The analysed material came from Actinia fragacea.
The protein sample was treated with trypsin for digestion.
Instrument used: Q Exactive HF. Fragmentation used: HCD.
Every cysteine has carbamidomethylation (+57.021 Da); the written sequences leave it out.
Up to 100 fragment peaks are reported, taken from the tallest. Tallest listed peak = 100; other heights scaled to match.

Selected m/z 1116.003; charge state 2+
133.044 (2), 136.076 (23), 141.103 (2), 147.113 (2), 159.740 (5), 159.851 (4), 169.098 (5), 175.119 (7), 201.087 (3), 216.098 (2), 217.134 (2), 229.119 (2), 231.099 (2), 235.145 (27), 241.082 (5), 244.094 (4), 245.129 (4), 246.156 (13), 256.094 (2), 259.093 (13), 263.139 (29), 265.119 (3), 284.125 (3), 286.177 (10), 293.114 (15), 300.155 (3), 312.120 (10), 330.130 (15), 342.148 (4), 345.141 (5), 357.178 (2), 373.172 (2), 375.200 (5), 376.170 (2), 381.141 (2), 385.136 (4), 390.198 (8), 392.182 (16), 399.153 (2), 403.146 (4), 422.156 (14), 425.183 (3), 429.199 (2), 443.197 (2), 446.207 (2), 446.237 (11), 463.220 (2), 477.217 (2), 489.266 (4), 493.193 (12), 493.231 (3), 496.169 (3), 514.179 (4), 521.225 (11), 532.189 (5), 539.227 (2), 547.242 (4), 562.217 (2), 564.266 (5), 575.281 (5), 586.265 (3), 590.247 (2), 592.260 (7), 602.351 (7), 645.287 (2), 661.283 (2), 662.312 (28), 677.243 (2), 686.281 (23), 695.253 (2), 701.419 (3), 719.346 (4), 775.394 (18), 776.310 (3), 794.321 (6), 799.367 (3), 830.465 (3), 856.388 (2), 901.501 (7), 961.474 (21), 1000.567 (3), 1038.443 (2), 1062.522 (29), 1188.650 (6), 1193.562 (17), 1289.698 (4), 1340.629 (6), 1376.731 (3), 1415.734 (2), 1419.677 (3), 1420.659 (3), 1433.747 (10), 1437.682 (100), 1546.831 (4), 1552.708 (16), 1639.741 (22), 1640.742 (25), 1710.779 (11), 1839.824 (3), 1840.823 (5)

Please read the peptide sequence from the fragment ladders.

The precursor m/z of 1116.003 at charge 2+ translates to a neutral mass of 2229.991 Da.

y series read C-terminus first; origin at water plus a proton (19.018):
y1 175.119: +156.101 = R
y2 246.156: +71.037 = A
y3 375.200: +129.044 = E
y4 446.237: +71.037 = A
y5 575.281: +129.044 = E
y6 662.312: +87.031 = S
y7 775.394: +113.082 = L/I
y8 961.474: +186.080 = W
y9 1062.522: +101.048 = T
y10 1193.562: +131.040 = M
y11 1340.629: +147.067 = F
y12 1437.682: +97.053 = P
y13 1552.708: +115.026 = D
y14 1639.741: +87.033 = S
y15 1710.779: +71.038 = A
y16 1839.824: +129.045 = E
MH+ - last y ion: 391.17 = an unresolved gap

b ladder from the N-terminus, baseline proton = 1.007:
b2 263.139: +262.132 = a mass that would fit V + Y
b3 392.182: +129.043 = E
b4 521.225: +129.043 = E
b5 592.260: +71.035 = A
b7 794.321: +202.061 = a mass that would fit A + M, or D + S
b9 1038.443: +244.122 = a mass that would fit F + P, or L/I + M

So far the sequence reads [262.132]EEASDPFMTWLSEAEAR, with masses in place of the unread parts. Mass does not tell L from I, so L stands for either.

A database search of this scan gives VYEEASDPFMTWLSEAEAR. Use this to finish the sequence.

VY weighs 262.132, for the gap of 262.132.
Calculated mass 2229.989 Da; observed 2229.991 Da.

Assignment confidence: very high
Peak assignments:
Imm-Y: 136.076
y1: 175.119
internal EA: 201.087
internal EE-CO: 231.099
a2: 235.145
internal EE-H2O: 241.082
b2-H2O: 245.129
y2: 246.156
internal EE: 259.093
b2: 263.139
internal YE-CO: 265.119
internal YE: 293.114
internal EEA-H2O: 312.120
internal EEA: 330.130
y3: 375.200
internal PFM: 376.170
b3: 392.182
internal EASD: 403.146
internal YEE: 422.156
y4: 446.237
internal PFMT: 477.217
internal YEEA: 493.193
a4: 493.231
b4: 521.225
a5: 564.266
y5: 575.281
b5: 592.260
y6-NH3: 645.287
b6-H2O: 661.283
y6: 662.312
y12++: 719.346
y7: 775.394
b7-H2O: 776.310
b7: 794.321
y8: 961.474
b9: 1038.443
y9: 1062.522
y10: 1193.562
y11: 1340.629
y12-H2O: 1419.677
y12-NH3: 1420.659
y12: 1437.682
y13: 1552.708
y14: 1639.741
y14 M+1: 1640.742
y15: 1710.779
y16: 1839.824
y16 M+1: 1840.823